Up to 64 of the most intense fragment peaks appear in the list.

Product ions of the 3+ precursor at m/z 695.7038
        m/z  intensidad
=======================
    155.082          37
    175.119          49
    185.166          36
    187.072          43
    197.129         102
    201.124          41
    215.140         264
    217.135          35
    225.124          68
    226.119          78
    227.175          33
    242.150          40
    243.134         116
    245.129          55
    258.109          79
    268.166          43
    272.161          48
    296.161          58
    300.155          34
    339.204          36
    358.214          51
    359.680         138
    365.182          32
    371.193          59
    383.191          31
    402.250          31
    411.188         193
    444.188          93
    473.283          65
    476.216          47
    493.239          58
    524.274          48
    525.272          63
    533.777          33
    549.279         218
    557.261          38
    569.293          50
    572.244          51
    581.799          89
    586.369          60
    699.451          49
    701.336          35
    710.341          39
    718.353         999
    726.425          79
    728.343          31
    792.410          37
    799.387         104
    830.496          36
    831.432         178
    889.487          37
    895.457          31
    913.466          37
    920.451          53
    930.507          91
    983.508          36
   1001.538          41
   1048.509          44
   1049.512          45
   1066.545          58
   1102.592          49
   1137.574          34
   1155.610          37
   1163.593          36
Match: EIADLGEALATAVIPQW(diox)QK 0.85
Mods: dioxidation on W17
Elemental formula: C93H149N23O31
Theoretical neutral mass: 2084.0790 Da
Mass error: +5.1 ppm
Share of listed intensity explained: 66%
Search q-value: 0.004
Source protein: Alanine--tRNA ligase, cytoplasmic (Aars1, Q8BGQ7)
Location: 794-812
Species: Mus musculus
Residues the ladder does not order: E1-I2, A3-E7, L9-A10, P15-Q16, W17-K19
Peak identities:
int. AD	187.072
a2	215.140
b2-H2O	225.124
int. PQ	226.119
b2	243.134
int. GEA	258.109
int. TAV	272.161
b3-H2O	296.161
int. IAD	300.155
int. IPQ	339.204
y5++	359.680
int. LGEA	371.193
b4-H2O	411.188
int. PQW(diox)	444.188
y3-NH3	476.216
y3	493.239
b5-H2O	524.274
int. PQW(diox)Q	572.244
y5-NH3	701.336
b7-H2O	710.341
y5	718.353
b7	728.343
b8	799.387
y6	831.432
y7-NH3	913.466
y7	930.507
b10	983.508
y8	1001.538
b11-H2O	1066.545
y9	1102.592
b12-H2O	1137.574
b12	1155.610

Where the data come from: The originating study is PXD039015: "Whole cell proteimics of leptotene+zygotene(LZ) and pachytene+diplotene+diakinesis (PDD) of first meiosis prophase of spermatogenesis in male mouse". Sample organism: Mus musculus. Protein digestion was performed with trypsin. Precursors were fragmented using HCD; instrument: Q Exactive Plus.